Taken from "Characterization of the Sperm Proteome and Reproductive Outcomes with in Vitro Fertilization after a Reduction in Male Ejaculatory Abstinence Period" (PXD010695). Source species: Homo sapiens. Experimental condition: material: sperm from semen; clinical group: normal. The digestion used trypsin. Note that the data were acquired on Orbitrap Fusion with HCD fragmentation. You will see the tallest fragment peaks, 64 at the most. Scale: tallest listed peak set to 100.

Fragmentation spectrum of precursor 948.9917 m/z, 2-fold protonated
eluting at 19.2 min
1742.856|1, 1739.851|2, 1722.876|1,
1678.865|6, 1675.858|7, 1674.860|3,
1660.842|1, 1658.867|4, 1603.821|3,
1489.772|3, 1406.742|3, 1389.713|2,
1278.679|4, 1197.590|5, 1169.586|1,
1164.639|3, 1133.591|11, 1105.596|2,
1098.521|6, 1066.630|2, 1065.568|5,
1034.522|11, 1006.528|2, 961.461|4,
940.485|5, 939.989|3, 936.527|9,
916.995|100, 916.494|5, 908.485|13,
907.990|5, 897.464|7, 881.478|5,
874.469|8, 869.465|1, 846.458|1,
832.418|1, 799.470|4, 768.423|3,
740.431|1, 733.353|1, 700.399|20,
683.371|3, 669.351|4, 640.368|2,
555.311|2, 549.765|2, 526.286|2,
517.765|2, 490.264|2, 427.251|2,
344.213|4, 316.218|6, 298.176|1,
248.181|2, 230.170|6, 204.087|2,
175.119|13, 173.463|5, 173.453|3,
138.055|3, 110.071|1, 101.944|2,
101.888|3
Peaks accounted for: {"y1 +R": 175.119, "y4 +SLD": 490.264, "y6 +PL": 700.399, "y7 +V": 799.470, "y8 +H": 936.527, "y9 +E": 1065.568, "y10 +V": 1164.639, "y11 +N": 1278.679, "y12 +Q": 1406.742, "b1 +[+229.1629]-N": 344.213, "b4 +M[+15.9949]QN": 733.353, "b5 +V": 832.418, "b6 +E": 961.461, "b7 +H": 1098.521, "b7^2+": 549.765, "b8 +V": 1197.590, "b13": 1722.876, "y6-NH3": 683.371, "y13-CH4SO": 1489.772, "b2-CH4SO": 427.251, "b3-CH4SO": 555.311, "b4-CH4SO": 669.351, "b5-CH4SO": 768.423, "b6-CH4SO": 897.464, "b7-CH4SO": 1034.522, "b8-CH4SO": 1133.591, "b10-H2O": 1389.713, "b13-CH4SO": 1658.867, "a1": 316.218, "p-CH4SO^2+": 916.995, "p-H2O^2+": 939.989, "p-NH3^2+": 940.485, "int(PLS)": 298.176, "int(PLSLD)": 526.286, "imm. H": 110.071, "cleaved tag": 230.170}
Likeliest peptide: [+229.1629]-NM[+15.9949]QNVEHVPLSLDR [confident]
Bonds covered: 10 of 13
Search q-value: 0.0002
Protein: Proteasome subunit beta type-1 (PSMB1, P20618)
Neutral mass: 1895.969 Da